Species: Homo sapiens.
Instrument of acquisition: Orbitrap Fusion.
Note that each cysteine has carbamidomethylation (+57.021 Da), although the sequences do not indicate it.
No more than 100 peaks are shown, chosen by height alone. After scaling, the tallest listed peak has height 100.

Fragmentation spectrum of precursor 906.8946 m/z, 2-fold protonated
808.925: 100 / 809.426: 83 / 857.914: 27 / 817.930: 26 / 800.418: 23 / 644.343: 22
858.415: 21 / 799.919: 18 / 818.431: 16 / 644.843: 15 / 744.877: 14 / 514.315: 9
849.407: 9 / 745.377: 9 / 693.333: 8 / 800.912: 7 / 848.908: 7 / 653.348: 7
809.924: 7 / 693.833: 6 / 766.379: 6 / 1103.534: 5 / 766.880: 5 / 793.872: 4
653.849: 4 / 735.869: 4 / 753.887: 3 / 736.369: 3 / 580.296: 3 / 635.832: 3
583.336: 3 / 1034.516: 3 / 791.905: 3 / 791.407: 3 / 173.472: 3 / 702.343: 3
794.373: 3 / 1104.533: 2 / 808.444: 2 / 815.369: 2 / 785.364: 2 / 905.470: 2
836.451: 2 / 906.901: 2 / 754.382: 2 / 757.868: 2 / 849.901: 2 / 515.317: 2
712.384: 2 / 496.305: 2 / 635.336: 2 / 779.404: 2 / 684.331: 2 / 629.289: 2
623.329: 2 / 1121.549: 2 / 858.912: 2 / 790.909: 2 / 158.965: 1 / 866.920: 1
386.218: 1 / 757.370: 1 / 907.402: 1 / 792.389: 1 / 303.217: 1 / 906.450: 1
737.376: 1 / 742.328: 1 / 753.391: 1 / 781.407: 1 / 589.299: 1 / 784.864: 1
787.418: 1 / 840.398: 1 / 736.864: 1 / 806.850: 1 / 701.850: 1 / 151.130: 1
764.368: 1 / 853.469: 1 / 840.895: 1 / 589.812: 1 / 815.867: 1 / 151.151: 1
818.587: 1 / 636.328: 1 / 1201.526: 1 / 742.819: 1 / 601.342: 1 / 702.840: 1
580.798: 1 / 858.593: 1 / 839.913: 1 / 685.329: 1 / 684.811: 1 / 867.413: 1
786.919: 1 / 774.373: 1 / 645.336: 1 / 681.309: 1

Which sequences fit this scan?
ITDHRNVS[Phospho]ES[Phospho]PNRK 98%

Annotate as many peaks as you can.
y2 = 303.217, y4-H2O = 496.305, y4 = 514.315, y4 isotope = 515.317, y5-H3PO4 = 583.336, b5 = 623.329, y5 = 681.309, y11-H3PO4++ = 693.333, y11-H3PO4++ isotope = 693.833, y6-H3PO4 = 712.384, y11++ = 742.328, y11++ isotope = 742.819, b13-H3PO4++ = 784.864, b13-H3PO4++ isotope = 785.364, a7 = 808.444, b7 = 836.451, p-H3PO4++ = 857.914, p-H3PO4++ isotope = 858.415, p-H3PO4++ 2nd isotope = 858.912, p++ = 906.901, p++ isotope = 907.402, b9-H3PO4 = 1034.516, b10-H3PO4 = 1201.526

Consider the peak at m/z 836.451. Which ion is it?
The peak at m/z 836.451 comes from b7, that is, the first 7 residues (ITDHRNV), charge 1+.

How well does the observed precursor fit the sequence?
The computed m/z is 906.8931; the error is therefore +1.6 ppm.

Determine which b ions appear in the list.
b5 and b7.

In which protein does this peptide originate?
Peptidyl-prolyl cis-trans isomerase G (PPIG, Q13427), residues 406 to 419.